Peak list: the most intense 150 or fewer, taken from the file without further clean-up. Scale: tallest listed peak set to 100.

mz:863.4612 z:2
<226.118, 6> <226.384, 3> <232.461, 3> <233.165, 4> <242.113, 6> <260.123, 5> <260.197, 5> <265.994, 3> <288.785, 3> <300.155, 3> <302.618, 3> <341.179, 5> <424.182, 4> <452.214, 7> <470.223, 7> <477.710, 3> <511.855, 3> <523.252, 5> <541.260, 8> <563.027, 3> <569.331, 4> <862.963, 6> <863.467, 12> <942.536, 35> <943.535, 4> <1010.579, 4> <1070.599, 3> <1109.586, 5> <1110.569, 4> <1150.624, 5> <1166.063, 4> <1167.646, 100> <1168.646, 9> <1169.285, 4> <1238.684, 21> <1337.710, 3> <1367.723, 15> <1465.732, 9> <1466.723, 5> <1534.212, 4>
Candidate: TASVEAPQPSAALQSLR
Reliability: 90%
Chemical formula: C73H124N22O26
Calculated mass: 1724.9057 Da
Error: +1.2 ppm
Protein match: MIF4G domain-containing protein (CTHT_0071550, G0SFP0)
Organism: Chaetomium thermophilum
Residues whose order the peaks leave open: T1-S3, P9-R17
Peak annotations: y11 1167.646 | y9 942.536 | y12 1238.684 | y13 1367.723 | y11 13C 1168.646 | b6-H2O 541.260 | b5-H2O 470.223 | b3-H2O 242.113 | internal PQ 226.118 | b4-H2O 341.179 | b3 260.123 | y11-NH3 1150.624 | y9 13C 943.535 | y10 1070.599 | internal VEA 300.155

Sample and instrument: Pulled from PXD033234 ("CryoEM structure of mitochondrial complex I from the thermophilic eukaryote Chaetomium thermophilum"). The biological source of the sample is Thermochaetoides thermophila. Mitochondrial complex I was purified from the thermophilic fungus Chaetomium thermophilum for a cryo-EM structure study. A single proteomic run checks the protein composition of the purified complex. Recorded for this sample: material: purified mitochondrial complex I. Proteolysis was carried out with trypsin. Instrument = Orbitrap Fusion Lumos; fragmentation = HCD.